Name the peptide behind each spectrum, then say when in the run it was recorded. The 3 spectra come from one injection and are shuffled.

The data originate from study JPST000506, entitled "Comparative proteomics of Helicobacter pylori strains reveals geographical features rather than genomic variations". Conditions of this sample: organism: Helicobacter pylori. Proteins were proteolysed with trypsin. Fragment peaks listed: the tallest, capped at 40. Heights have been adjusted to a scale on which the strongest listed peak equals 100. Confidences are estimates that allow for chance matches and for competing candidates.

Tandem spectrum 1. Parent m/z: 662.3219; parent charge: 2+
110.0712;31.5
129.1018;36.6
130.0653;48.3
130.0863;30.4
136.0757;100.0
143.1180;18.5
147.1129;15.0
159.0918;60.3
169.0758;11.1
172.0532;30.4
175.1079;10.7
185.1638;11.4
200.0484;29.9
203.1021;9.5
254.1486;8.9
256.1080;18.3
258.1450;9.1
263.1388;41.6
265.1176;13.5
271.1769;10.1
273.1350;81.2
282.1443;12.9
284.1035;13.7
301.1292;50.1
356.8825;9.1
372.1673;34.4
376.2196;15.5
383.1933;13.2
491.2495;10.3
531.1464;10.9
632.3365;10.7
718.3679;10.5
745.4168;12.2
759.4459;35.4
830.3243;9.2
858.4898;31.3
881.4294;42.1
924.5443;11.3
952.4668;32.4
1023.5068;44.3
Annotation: 147.1129 [y1+] | 376.2196 [y3+] | 491.2495 [y4+] | 718.3679 [y6+] | 881.4294 [y7+] | 952.4668 [y8+] | 1023.5068 [y9+] | 301.1292 [b2+] | 372.1673 [b3+] | 129.1018 [y1-H2O+] | 130.0863 [y1-NH3+] | 258.1450 [y2-NH3+] | 284.1035 [b2-NH3+] | 273.1350 [a2+] | 136.0757 [immonium Y] | 159.0918 [immonium W]
Rank 1: NWAAYNLDTQK (secure)
RT (min): 27.9

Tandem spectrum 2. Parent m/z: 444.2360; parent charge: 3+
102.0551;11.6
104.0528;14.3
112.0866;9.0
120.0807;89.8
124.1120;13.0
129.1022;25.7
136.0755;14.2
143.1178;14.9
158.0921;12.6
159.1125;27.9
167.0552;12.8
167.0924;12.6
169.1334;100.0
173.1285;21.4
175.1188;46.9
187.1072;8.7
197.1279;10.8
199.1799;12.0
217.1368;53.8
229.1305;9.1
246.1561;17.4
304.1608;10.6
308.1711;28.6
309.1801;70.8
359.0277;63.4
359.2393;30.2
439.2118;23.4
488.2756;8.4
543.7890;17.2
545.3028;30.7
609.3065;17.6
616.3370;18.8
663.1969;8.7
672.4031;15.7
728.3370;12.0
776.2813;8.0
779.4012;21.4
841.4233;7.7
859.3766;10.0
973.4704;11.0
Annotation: 175.1188 [y1+] | 246.1561 [y2+] | 359.2393 [y3+] | 488.2756 [y4+] | 545.3028 [y5+] | 616.3370 [y6+] | 779.4012 [y7+] | 973.4704 [y8+] | 543.7890 [y9++] | 609.3065 [y10++] | 158.0921 [y1-NH3+] | 229.1305 [y2-NH3+] | 217.1368 [a2+] | 439.2118 [MLH(cam) internal] | 102.0551 [immonium E] | 104.0528 [immonium M] | 112.0866 [immonium R-NH3] | 136.0755 [immonium Y]
Rank 1: LMLH(cam)YAGELAR (probable)
RT (min): 15.0

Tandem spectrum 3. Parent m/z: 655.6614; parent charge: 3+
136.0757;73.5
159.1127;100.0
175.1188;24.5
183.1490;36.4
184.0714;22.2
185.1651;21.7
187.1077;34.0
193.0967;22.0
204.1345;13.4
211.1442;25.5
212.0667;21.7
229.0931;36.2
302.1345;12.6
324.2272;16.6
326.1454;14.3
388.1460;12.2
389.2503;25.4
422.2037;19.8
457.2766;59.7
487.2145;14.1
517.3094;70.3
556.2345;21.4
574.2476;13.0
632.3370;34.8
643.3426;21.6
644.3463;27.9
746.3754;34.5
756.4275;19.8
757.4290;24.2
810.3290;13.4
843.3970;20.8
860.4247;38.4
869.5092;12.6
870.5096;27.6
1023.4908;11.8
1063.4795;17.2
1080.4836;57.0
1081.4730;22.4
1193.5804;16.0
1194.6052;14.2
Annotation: 175.1188 [y1+] | 389.2503 [y3+] | 517.3094 [y4+] | 632.3370 [y5+] | 746.3754 [y6+] | 860.4247 [y7+] | 1023.4908 [y8+] | 1193.5804 [y10+] | 187.1077 [b2+] | 302.1345 [b3+] | 574.2476 [b6+] | 843.3970 [y7-NH3+] | 422.2037 [y7-NH3++] | 1063.4795 [y9-NH3+] | 556.2345 [b6-H2O+] | 159.1127 [a2+] | 229.0931 [NN internal] | 388.1460 [DSQG internal] | 136.0757 [immonium Y]
Rank 1: SVDSQGVVIGYNNN(deam)QTLR (secure)
RT (min): 28.8